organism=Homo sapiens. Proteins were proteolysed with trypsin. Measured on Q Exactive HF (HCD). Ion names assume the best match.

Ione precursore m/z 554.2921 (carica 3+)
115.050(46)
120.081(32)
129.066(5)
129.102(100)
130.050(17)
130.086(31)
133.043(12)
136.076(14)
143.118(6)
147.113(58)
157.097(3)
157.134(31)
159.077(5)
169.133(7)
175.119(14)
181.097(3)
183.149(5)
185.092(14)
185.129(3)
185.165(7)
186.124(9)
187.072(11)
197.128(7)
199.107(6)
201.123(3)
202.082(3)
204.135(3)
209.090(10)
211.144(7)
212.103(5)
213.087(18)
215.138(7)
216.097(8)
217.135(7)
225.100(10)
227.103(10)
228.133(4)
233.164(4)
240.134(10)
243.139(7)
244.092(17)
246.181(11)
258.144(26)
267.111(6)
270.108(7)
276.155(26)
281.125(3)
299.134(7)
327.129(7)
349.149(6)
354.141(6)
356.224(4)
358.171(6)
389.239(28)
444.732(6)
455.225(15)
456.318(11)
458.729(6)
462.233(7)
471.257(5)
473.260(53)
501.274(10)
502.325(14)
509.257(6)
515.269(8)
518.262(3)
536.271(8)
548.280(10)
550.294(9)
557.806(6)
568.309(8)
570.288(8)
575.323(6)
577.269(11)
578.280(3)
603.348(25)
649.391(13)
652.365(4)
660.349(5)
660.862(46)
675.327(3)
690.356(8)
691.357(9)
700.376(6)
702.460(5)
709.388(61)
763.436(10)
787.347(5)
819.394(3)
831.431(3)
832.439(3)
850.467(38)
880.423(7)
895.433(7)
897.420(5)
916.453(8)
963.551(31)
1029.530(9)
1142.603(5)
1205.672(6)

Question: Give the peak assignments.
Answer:
| m/z | ion |
|---|---|
| 115.050 | b2+ |
| 120.081 | immonium F |
| 129.102 | y1-H2O+ |
| 130.086 | y1-NH3+ |
| 147.113 | y1+ |
| 159.077 | int(GE-CO) |
| 185.092 | int(PD-CO) |
| 186.124 | int(GK) |
| 187.072 | int(GE) |
| 199.107 | int(EP-CO) |
| 201.123 | int(IS) |
| 202.082 | int(SN) |
| 209.090 | int(EP-H2O) |
| 213.087 | int(PD) |
| 216.097 | a3+ |
| 227.103 | int(EP) |
| 244.092 | b3+ |
| 258.144 | y2-H2O+ |
| 270.108 | int(PDG) |
| 276.155 | y2+ |
| 327.129 | int(PDGG) |
| 349.149 | int(SNF) |
| 358.171 | int(DGGK) |
| 389.239 | y3+ |
| 455.225 | int(PDGGK) |
| 462.233 | int(ISNF) |
| 473.260 | y13+++ |
| 502.325 | y4+ |
| 568.309 | int(PDGGKI) |
| 603.348 | y11++ |
| 649.391 | y5+ |
| 660.862 | y12++ |
| 700.376 | y13-H2O++ |
| 709.388 | y13++ |
| 763.436 | y6+ |
| 850.467 | y7+ |
| 880.423 | b10-H2O+ |
| 963.551 | y8+ |

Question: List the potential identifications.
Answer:
1. GGEPDGGKISNFLLEK, probability 99%